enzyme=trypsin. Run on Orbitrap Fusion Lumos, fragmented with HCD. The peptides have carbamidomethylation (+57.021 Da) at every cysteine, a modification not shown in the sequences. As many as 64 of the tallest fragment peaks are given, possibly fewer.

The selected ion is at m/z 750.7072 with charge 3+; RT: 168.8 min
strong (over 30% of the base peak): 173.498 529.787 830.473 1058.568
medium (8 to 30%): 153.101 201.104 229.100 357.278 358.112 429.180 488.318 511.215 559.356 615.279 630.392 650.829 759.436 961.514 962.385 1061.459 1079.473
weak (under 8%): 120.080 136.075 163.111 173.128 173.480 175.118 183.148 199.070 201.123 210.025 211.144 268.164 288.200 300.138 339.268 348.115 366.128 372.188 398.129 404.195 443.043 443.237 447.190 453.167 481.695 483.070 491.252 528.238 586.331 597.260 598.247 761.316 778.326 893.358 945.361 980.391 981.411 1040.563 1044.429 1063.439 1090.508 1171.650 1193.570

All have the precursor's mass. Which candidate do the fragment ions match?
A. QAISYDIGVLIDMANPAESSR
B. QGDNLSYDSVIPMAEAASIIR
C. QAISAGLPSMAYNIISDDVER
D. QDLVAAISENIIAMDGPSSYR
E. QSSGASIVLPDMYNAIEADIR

Option: B; peptide: QGDNLSYDSVIPMAEAASIIR. Series b and y, matched ions: 1 for A, 18 for B, 1 for C, 1 for D and 2 for E.

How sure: secure, 99%
Explained peaks: 1058.568 -> y10; 830.473 -> y8; 529.787 -> y10²⁺; 630.392 -> y6; 759.436 -> y7; 961.514 -> y9; 511.215 -> b5-NH3; 229.100 -> PM internal; 201.104 -> PM-CO internal; 962.385 -> b9-H2O; 559.356 -> y5; 488.318 -> y4; 1061.459 -> b10-H2O; 1079.473 -> b10; 429.180 -> PMAE internal; 615.279 -> b6; 598.247 -> b6-NH3; 300.138 -> PMA internal; 980.391 -> b9; 183.148 -> IP-CO internal; 175.118 -> y1; 893.358 -> b8; 211.144 -> IP internal; 586.331 -> y11²⁺; 528.238 -> b5; 136.075 -> Imm-Y; 1171.650 -> y11; 761.316 -> b7-NH3; 201.123 -> LS internal; 778.326 -> b7; 1040.563 -> y10-H2O; 173.128 -> LS-CO internal; 597.260 -> b6-H2O; 288.200 -> y2; 366.128 -> SYD internal; 398.129 -> b4-NH3